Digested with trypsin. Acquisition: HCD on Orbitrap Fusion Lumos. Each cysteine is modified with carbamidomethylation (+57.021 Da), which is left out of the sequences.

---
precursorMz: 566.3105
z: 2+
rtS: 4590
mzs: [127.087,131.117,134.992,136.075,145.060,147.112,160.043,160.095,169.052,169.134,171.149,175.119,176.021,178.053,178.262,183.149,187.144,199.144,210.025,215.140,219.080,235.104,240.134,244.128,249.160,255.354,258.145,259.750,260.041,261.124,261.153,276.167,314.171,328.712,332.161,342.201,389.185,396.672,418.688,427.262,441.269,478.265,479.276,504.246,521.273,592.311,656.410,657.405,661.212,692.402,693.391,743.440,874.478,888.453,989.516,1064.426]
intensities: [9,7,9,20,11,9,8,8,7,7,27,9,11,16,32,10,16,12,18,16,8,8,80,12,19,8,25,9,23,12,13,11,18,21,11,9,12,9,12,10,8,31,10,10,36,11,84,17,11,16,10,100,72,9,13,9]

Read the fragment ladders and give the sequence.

At charge 2+, a precursor m/z of 566.3105 gives a neutral mass of 1130.606 Da.

The y series goes from the C-terminus, and its starting value is water plus a proton (19.018):
y1 175.119: +156.101 = R
y2 276.167: +101.048 = T
y ion 656.410: +380.243 = an unassigned stretch
y ion 743.440: +87.030 = S
y ion 874.478: +131.038 = M
End of the y ladder to MH+: 257.14 = a gap (could be A + W, or E + K, or R + T, in either order)

b ladder, read from the N-terminal end, beginning with a proton (1.007):
b ion 145.060: +144.053 = a gap (could be G + S, in either order)
b ion 258.145: +113.085 = L/I
b ion 389.185: +131.040 = M

Partial sequence: (144.053 Da)LMS(380.243 Da)TR. Each L may be isoleucine.

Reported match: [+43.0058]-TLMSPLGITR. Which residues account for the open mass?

[+43.0058]-T accounts for the 144.053 gap (calc. 144.053).
PLGI accounts for the 380.243 gap (calc. 380.242).
The whole peptide comes to 1130.612 Da, against 1130.606 measured.

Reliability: 0.85
What each peak is: {"b(1)": 145.060, "y(1)": 175.119, "internal IT-CO": 187.144, "internal IT": 215.140, "internal MS": 219.080, "b(2)-H2O": 240.134, "b(2)": 258.145, "y(2)": 276.167, "y(6)++": 328.712, "internal LMS": 332.161, "b(3)": 389.185, "y(6)": 656.410, "y(7)": 743.440, "y(8)": 874.478}